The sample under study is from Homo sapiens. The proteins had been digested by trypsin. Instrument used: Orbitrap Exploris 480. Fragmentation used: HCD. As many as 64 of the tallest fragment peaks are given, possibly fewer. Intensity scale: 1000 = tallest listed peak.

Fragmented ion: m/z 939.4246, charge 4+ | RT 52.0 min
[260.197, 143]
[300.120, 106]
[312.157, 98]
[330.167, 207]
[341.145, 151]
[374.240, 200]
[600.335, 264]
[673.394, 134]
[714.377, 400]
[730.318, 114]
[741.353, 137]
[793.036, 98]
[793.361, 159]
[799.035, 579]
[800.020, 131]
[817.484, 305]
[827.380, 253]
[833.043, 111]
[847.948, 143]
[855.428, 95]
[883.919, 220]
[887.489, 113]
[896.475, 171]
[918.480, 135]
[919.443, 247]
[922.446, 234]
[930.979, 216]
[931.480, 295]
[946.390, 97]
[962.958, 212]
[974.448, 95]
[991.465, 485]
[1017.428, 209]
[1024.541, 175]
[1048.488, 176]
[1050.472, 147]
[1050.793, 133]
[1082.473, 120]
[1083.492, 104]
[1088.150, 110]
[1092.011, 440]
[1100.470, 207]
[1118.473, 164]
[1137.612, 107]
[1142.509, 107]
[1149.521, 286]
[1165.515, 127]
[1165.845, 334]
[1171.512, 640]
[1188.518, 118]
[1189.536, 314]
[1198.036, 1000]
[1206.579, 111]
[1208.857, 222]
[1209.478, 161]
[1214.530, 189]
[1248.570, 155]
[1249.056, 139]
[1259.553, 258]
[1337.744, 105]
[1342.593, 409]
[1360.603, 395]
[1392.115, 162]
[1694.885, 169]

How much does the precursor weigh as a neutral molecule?
It comes to 3753.669 Da, via (m/z − 1.00728) × 4.

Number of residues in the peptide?
The peptide is 34 residues long.

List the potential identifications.
IESYLNDHSEATPDSNGSALGDRFEGYDNPENLK (99%)

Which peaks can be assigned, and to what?
* 260.197 = y2
* 300.120 = int PDS
* 312.157 = b3-H2O
* 330.167 = b3
* 341.145 = int NPE
* 374.240 = y3
* 600.335 = y5
* 714.377 = y6
* 741.353 = y12²⁺
* 799.035 = y22³⁺
* 827.380 = y14²⁺
* 883.919 = y15²⁺
* 919.443 = y16²⁺
* 962.958 = y17²⁺
* 974.448 = y8-H2O
* 991.465 = y18²⁺
* 1048.488 = y19²⁺
* 1050.472 = y29³⁺
* 1083.492 = y20-NH3²⁺
* 1088.150 = y30³⁺
* 1092.011 = y20²⁺
* 1142.509 = y31³⁺
* 1149.521 = y21²⁺
* 1165.845 = b32³⁺
* 1171.512 = y32³⁺
* 1188.518 = b10
* 1189.536 = y22-NH3²⁺
* 1198.036 = y22²⁺
* 1214.530 = y33³⁺
* 1248.570 = y23²⁺
* 1259.553 = b11
* 1342.593 = b12-H2O
* 1360.603 = b12
* 1392.115 = y26²⁺

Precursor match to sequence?
Referenced to the computed m/z of 939.4239, the error is +0.7 ppm.